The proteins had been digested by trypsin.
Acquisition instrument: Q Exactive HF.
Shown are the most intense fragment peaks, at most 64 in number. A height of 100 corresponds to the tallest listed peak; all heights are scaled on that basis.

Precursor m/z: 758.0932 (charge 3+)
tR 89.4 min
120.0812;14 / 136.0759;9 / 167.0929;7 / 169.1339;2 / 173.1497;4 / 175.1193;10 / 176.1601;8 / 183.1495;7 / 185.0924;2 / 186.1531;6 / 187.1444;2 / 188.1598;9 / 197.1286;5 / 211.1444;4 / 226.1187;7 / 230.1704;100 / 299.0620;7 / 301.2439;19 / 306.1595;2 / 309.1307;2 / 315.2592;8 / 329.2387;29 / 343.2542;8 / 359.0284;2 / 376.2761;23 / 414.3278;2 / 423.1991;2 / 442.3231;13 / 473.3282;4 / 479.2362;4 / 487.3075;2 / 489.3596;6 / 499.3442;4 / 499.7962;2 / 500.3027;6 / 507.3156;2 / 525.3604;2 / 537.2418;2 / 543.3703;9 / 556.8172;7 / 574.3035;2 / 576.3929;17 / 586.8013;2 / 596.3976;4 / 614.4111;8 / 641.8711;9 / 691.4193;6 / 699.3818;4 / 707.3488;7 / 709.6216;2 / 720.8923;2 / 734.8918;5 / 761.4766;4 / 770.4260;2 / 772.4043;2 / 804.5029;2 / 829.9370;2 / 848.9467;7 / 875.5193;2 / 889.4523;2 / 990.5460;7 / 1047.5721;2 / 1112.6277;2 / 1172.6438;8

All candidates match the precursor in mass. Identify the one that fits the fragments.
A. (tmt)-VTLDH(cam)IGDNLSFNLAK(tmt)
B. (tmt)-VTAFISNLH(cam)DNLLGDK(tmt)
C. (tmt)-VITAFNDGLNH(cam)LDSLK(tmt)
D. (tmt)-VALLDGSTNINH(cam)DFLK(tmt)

(tmt)-VITAFNDGLNH(cam)LDSLK(tmt) (C). b and y ion matches: 3 for A, 3 for B, 21 for C and 4 for D.

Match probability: 0.90
Peak identities: 230.1704 [tag ion]; 329.2387 [b1]; 376.2761 [y1]; 301.2439 [a1]; 576.3929 [y3]; 120.0812 [immonium F]; 442.3231 [b2]; 641.8711 [y9++]; 543.3703 [b3]; 614.4111 [b4]; 556.8172 [y7++]; 848.9467 [b13++]; 990.5460 [b7]; 691.4193 [y4]; 489.3596 [y2]; 734.8918 [b11++]; 479.2362 [GLNH(cam) internal]; 761.4766 [b5]; 596.3976 [b4-H2O]; 699.3818 [y10++]; 1047.5721 [b8]; 829.9370 [y12++]; 525.3604 [b3-H2O]; 499.7962 [y6++]; 875.5193 [b6]; 804.5029 [y5]; 1112.6277 [y7]; 423.1991 [H(cam)LD internal]; 537.2418 [NH(cam)LD internal]; 309.1307 [NH(cam) internal]; 414.3278 [a2]